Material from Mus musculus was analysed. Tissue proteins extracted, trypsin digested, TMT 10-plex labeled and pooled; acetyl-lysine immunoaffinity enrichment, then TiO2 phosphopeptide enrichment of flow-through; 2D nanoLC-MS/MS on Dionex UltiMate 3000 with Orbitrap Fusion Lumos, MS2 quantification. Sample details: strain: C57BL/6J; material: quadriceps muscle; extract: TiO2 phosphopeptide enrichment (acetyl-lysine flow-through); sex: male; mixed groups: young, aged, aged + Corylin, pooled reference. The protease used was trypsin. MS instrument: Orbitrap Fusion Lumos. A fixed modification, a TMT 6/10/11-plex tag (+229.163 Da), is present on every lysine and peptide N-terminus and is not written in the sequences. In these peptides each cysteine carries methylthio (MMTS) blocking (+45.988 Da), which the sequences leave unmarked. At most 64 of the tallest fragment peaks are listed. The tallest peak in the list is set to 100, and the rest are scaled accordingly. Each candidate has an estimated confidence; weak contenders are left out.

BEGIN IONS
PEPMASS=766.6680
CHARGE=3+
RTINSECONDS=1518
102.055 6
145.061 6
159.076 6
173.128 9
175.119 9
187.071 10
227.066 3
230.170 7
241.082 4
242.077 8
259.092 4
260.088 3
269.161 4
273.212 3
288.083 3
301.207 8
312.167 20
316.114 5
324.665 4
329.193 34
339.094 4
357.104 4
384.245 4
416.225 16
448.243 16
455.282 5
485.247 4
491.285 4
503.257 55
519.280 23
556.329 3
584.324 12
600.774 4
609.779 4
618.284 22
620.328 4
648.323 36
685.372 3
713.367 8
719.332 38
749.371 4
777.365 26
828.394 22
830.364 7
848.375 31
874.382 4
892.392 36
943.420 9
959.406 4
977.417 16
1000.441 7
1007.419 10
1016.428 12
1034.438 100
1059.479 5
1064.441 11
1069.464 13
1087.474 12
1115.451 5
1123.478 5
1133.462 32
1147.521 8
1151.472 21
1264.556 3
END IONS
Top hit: AM[Oxidation]AEEDN[Deamidated]GSIGEETDSSPGR
Chance of being right: 99%
Error: +0.8 ppm; Explained intensity: 92%; Protein match: Stromal interaction molecule 1 (Stim1, P70302); Precursor neutral mass: 2296.982 Da; Order not fixed by the main ion series: P18-G19
Matched peaks: 175.12 [y1] | 329.19 [y3] | 416.23 [y4] | 503.26 [y5] | 618.28 [y6] | 719.33 [y7] | 848.38 [y8] | 977.42 [y9] | 1034.44 [y10] | 1147.52 [y11] | 301.21 [b1] | 448.24 [b2] | 519.28 [b3] | 648.32 [b4] | 777.37 [b5] | 892.39 [b6] | 1007.42 [b7] | 1064.44 [b8] | 1151.47 [b9] | 1264.56 [b10] | 312.17 [y3-17] | 485.25 [y5-18] | 830.36 [y8-18] | 959.41 [y9-18] | 1016.43 [y10-18] | 384.25 [b2-64] | 455.28 [b3-64] | 584.32 [b4-64] | 713.37 [b5-64] | 828.39 [b6-64] | 874.38 [b6-18] | 943.42 [b7-64] | 1000.44 [b8-64] | 1087.47 [b9-64] | 1133.46 [b9-18] | 273.21 [a1] | 491.29 [a3] | 620.33 [a4] | 749.37 [a5] | 1123.48 [a9] | 145.06 [int(GS)] | 159.08 [int(GE-28)] | 187.07 [int(GE)] | 241.08 [int(EE-18)] | 242.08 [int(N[Deamidated]GS-18)] | 259.09 [int(EE)] | 260.09 [int(N[Deamidated]GS)] | 288.08 [int(DN[Deamidated]G)] | 316.11 [int(GEE)] | 102.06 [imm(E)] | 230.17 [cleaved tag]